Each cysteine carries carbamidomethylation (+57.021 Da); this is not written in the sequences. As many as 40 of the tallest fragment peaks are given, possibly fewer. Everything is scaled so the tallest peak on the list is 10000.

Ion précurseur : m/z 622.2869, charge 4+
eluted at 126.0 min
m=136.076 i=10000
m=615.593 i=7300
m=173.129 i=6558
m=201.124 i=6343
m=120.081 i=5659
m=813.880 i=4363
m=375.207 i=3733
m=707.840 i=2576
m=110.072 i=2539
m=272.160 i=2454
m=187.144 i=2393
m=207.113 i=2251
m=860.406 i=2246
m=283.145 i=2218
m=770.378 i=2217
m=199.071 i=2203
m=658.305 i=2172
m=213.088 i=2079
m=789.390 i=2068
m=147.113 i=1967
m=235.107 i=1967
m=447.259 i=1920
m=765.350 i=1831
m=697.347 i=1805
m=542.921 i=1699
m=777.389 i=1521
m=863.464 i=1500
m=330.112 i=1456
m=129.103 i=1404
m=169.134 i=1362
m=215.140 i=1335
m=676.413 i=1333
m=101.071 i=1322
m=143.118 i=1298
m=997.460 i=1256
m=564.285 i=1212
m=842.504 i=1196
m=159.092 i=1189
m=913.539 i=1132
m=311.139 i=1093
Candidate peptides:
#1 TVAYFYDPDVGNFHYGAGHPMK (confidence 99%)
Elemental formula: C116H156N28O32S | Theoretical neutral mass: 2485.1161 Da | Precursor mass error: +1.0 ppm | Share of listed intensity explained: 64% | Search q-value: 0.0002 | Measured neutral mass: 2485.118 Da | Residues the ladder does not order: T1-V2, Y4-D7, G11-F13, G16-H19, P20-M21
Ions assigned: 110.07 is immonium H; 120.08 is immonium F; 129.10 is y1-H2O; 136.08 is immonium Y; 147.11 is y1; 173.13 is a2; 201.12 is b2; 207.11 is internal-AY-CO; 213.09 is internal-DP; 235.11 is internal-AY; 272.16 is b3; 283.15 is internal-YF-CO; 311.14 is internal-YF; 375.21 is y3; 542.92 is y15 3+; 564.29 is b5-H2O; 658.31 is y12 2+; 697.35 is y7; 707.84 is y13 2+; 765.35 is y14 2+; 860.41 is y8; 997.46 is y9

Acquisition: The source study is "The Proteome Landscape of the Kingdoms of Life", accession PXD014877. Sample details: organism: Gallus gallus; fraction: high-pH fraction 7. Protease for the digest: trypsin. The mass spectrometer used was Q Exactive, with HCD as the fragmentation method.